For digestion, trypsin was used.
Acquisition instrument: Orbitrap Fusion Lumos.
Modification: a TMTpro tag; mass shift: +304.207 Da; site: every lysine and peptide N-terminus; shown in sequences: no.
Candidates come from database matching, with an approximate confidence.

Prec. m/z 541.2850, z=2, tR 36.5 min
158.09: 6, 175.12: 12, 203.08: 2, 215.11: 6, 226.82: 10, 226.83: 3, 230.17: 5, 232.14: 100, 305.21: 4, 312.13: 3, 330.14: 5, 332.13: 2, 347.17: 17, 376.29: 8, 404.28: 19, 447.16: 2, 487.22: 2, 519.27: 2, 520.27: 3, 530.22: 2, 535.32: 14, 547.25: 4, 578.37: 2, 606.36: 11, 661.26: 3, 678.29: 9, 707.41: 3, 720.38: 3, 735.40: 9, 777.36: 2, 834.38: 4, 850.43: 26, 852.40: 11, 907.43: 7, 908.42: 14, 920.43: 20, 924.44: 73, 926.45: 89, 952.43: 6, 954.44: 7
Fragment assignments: 158.09: y1-17, 175.12: y1, 203.08: internal MA, 215.11: y2-17, 232.14: y2, 305.21: intact tag, 330.14: y3-17, 332.13: internal MAE, 347.17: y3, 376.29: a1, 404.28: b1, 447.16: internal MAEN[+0.9840], 530.22: y5-17, 535.32: b2, 547.25: y5, 578.37: a3, 606.36: b3, 661.26: y6-17, 678.29: y6, 707.41: a4, 735.40: b4, 850.43: b5
Top hit: VMAEN[+0.9840]GR
Posterior probability: 0.99
Monoisotopic mass: 1080.5558 Da
Error: -0.4 ppm
Intensity explained: 51%
Cleavages seen: 6 of 6
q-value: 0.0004
Neutral mass: 1080.555 Da